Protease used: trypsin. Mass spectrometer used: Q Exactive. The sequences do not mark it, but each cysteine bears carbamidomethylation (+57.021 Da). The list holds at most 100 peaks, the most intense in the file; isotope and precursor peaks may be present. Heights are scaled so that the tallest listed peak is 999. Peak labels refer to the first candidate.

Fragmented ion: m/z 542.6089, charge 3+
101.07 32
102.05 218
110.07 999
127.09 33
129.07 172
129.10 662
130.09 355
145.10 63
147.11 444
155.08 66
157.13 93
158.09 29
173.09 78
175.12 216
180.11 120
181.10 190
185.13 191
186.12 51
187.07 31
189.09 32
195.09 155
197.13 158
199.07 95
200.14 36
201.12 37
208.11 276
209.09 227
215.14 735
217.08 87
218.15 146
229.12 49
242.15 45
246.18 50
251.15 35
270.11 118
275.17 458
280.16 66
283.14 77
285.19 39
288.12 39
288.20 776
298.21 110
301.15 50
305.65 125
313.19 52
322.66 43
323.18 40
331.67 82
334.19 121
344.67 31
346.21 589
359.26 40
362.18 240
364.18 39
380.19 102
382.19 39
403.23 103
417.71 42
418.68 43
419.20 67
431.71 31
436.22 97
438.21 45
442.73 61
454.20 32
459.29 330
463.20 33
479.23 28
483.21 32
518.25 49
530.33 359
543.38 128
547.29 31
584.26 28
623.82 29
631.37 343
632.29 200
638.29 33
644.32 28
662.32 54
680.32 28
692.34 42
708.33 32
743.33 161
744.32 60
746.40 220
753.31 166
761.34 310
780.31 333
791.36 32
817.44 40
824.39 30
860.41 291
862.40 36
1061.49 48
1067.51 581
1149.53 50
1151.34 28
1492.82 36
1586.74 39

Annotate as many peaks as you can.
147.11 (y1); 218.15 (y2); 275.17 (y3); 346.21 (y4); 459.29 (y5); 530.33 (y6); 631.37 (y7); 746.40 (y8); 817.44 (y9); 623.82 (y13²⁺); 692.34 (y14²⁺); 380.19 (b3); 584.26 (b11²⁺); 129.10 (y1-H2O); 130.09 (y1-NH3); 200.14 (y2-H2O); 201.12 (y2-NH3); 362.18 (b3-H2O); 419.20 (b4-H2O); 547.29 (b5-H2O); 662.32 (b6-H2O); 331.67 (b6-H2O²⁺); 862.40 (b8-H2O); 431.71 (b8-H2O²⁺); 632.29 (b12-NH3²⁺); 102.05 (a1); 215.14 (a2); 101.07 (internal AG-CO); 129.07 (internal AG); 145.10 (internal TA-CO); 155.08 (internal TA-H2O); 157.13 (internal AL-CO); 173.09 (internal TA); 185.13 (internal AL); 186.12 (internal GK); 187.07 (internal AD); 189.09 (internal DT-CO); 195.09 (internal HG); 199.07 (internal DT-H2O); 217.08 (internal DT); 242.15 (internal LAG); 251.15 (internal IH); 270.11 (internal ADT-H2O); 288.12 (internal ADT); 301.15 (internal GKD); 313.19 (internal ALAG); 323.18 (internal HGK); 438.21 (internal HGKD); 110.07 (immonium H)

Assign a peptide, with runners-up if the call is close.
EIHGKDEADTALAGAK
Probability correct: 0.99
Other contenders: none
Likely interfering peptide: QPVENDDLR, 2+, precursor 543.26. Ions: 175.12 (y1); 288.20 (y2); 403.23 (y3); 518.25 (y4); 761.34 (y6); 860.41 (y7)